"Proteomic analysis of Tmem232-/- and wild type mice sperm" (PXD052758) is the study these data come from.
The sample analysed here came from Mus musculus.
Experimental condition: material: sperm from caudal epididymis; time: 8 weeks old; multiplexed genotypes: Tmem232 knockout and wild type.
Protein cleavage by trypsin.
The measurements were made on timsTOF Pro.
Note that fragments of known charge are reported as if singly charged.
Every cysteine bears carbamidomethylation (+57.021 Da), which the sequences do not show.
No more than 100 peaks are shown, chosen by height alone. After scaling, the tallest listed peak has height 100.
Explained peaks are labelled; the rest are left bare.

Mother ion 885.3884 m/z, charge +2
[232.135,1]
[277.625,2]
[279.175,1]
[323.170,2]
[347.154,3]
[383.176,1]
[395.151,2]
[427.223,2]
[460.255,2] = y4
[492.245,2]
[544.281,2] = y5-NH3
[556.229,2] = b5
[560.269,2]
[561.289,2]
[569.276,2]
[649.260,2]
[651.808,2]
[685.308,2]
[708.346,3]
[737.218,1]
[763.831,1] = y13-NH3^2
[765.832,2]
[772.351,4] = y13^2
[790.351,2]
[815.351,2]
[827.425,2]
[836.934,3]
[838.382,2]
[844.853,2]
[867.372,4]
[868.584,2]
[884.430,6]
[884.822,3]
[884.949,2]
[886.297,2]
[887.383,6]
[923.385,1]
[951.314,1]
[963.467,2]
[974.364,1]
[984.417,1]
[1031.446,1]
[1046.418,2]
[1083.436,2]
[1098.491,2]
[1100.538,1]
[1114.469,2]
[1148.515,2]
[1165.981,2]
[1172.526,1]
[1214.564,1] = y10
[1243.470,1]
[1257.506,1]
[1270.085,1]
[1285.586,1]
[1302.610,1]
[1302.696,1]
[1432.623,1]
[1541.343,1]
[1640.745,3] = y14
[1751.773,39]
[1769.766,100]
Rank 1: EPEEADHCIQTLDGR
P(correct): 90%
Next best: none
Elemental formula: C71H112N22O29S
Precursor mass error: -3.6 ppm
Backbone bonds with an ion: 4 of 14
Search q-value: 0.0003
Taxon: Mus musculus
Neutral mass: 1768.762 Da